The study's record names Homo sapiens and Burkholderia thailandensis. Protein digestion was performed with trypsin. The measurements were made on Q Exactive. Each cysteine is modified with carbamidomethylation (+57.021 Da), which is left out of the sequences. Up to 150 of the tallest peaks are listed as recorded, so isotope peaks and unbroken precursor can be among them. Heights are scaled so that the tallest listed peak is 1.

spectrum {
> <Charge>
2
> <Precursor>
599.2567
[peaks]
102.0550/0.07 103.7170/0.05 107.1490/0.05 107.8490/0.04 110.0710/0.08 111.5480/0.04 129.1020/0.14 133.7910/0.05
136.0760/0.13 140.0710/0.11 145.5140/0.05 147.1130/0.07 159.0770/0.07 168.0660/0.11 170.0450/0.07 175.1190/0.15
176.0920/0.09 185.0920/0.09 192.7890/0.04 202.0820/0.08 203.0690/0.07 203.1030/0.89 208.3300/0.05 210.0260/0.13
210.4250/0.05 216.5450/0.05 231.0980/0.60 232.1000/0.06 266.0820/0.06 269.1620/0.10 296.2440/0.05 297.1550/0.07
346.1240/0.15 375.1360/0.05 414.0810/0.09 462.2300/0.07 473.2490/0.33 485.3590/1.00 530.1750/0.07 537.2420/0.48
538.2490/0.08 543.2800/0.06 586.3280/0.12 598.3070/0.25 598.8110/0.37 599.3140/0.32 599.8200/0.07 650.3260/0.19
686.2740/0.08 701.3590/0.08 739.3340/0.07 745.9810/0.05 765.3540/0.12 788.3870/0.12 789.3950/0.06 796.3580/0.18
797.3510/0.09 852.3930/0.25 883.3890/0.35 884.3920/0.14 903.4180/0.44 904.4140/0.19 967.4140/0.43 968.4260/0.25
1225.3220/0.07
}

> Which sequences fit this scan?
TEDSDLGGTM[Oxidation]R [0.99]

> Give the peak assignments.
y1 at 175.1190, y5 at 537.2420, y6 at 650.3260, y7 at 765.3540, y8 at 852.3930, y9 at 967.4140, b2 at 231.0980, b3 at 346.1240, y5-CH4SO at 473.2490, y6-CH4SO at 586.3280, y7-CH4SO at 701.3590, y8-CH4SO at 788.3870, y9-CH4SO at 903.4180, b5-H2O at 530.1750, a2 at 203.1030, imm. E at 102.0550, b2 13C at 232.1000, y5 13C at 538.2490, y8-CH4SO 13C at 789.3950, y9-CH4SO 13C at 904.4140, y9 13C at 968.4260

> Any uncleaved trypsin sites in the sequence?
No, none.